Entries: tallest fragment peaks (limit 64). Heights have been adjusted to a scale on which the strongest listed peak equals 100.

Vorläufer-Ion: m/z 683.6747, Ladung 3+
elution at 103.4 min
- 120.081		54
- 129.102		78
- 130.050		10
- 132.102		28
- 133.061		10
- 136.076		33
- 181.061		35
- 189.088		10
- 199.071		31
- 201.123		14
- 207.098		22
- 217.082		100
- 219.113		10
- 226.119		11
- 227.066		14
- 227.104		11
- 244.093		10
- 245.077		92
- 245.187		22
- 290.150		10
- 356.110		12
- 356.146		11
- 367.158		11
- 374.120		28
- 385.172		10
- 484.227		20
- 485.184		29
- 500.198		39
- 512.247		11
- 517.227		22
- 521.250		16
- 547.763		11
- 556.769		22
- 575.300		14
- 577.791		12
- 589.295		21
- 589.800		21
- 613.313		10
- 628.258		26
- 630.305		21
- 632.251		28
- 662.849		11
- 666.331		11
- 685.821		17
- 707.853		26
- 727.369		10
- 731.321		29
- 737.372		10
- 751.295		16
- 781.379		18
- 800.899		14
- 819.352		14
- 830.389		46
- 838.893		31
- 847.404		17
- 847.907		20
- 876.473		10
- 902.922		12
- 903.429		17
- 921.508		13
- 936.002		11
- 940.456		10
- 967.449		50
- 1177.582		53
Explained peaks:
* 132.102 = y1
* 245.187 = y2
* 130.050 = b1
* 217.082 = b2
* 485.184 = b4
* 632.251 = b5
* 731.321 = b6
* 830.389 = b7
* 967.449 = b8
* 484.227 = b8++
* 1177.582 = b10
* 589.295 = b10++
* 666.331 = b12++
* 781.379 = b14++
* 838.893 = b15++
* 902.922 = b16++
* 199.071 = b2-H2O
* 707.853 = b13-H2O++
* 189.088 = a2
* 227.066 = internal ED-H2O
* 244.093 = internal DQ
* 245.077 = internal ED
* 385.172 = internal PGTE
* 500.198 = internal PGTED
* 628.258 = internal PGTEDQ
* 120.081 = imm(F)
* 589.800 = b10++ iso1
* 903.429 = b16++ iso1
Suggested sequence: [Acetyl]-SSMHFVVHPLPGTEDQLI
P(correct): 99%
Modifications: acetylation on the N-terminus; Chemical formula: C92H141N23O28S; Calculated monoisotopic mass: 2048.0037 Da; Precursor mass error: -0.7 ppm; Explained intensity: 59%; Neutral mass: 2048.002 Da

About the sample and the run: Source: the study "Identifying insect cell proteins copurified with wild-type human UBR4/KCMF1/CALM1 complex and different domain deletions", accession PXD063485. Organism(s): Trichoplusia ni. Conditions of this sample: strain: High Five cells; material: purified recombinant human UBR4/KCMF1/CALM1 complex with copurified insect proteins; extract: HisTrap affinity and size-exclusion purification. Protease for the digest: Asp-N. These are HCD spectra acquired on Orbitrap Exploris 480.